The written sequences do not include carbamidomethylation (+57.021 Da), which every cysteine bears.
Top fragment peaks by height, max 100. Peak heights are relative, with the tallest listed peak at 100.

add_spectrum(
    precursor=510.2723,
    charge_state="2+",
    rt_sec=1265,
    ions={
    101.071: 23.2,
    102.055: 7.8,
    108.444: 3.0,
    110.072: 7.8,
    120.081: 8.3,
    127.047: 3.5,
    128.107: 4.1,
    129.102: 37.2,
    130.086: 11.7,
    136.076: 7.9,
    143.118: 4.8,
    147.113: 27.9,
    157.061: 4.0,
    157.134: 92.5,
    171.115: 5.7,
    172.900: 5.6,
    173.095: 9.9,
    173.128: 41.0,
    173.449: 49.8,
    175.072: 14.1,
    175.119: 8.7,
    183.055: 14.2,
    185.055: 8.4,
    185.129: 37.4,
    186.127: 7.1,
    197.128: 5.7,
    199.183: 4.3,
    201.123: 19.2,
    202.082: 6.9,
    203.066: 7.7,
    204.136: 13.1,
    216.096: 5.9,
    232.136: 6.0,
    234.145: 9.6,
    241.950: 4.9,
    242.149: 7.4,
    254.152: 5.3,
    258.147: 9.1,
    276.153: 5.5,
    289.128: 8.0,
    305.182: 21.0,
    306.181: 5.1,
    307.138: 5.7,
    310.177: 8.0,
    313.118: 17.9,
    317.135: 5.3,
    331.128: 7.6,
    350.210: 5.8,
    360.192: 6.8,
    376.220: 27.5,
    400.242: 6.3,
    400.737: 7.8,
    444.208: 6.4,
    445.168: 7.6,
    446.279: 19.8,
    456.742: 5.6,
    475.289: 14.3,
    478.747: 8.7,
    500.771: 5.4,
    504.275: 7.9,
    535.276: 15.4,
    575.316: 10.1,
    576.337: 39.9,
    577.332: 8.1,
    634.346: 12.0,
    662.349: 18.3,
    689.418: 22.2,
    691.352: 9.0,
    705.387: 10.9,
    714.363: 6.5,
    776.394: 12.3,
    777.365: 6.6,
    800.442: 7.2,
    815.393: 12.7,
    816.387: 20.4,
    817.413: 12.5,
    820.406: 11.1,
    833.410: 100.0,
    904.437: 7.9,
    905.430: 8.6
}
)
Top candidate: DSQLTVATGK, 99%
Mods: none
Formula: C42H74N12O17
Mass error: +0.5 ppm
Share of listed intensity explained: 29%
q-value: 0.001
Organism: Fusobacterium nucleatum
Residues the ladder does not order: D1-S2
Annotation: y1 at 147.113; y2 at 204.136; y3 at 305.182; y4 at 376.220; y5 at 475.289; y6 at 576.337; y7 at 689.418; b2 at 203.066; b3 at 331.128; b4 at 444.208; y1-H2O at 129.102; y1-NH3 at 130.086; y8-NH3 at 800.442; y8-H2O²⁺ at 400.242; y8-NH3²⁺ at 400.737; b2-H2O at 185.055; b3-H2O at 313.118; a2 at 175.072; imm(Q) at 101.071

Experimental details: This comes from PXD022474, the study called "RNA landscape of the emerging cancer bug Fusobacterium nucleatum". The origin of the sample is Fusobacterium nucleatum subsp. nucleatum ATCC 23726. Experimental condition: strain: ATCC 23726. The protease here was trypsin. How were the spectra acquired? On Orbitrap Fusion, using HCD.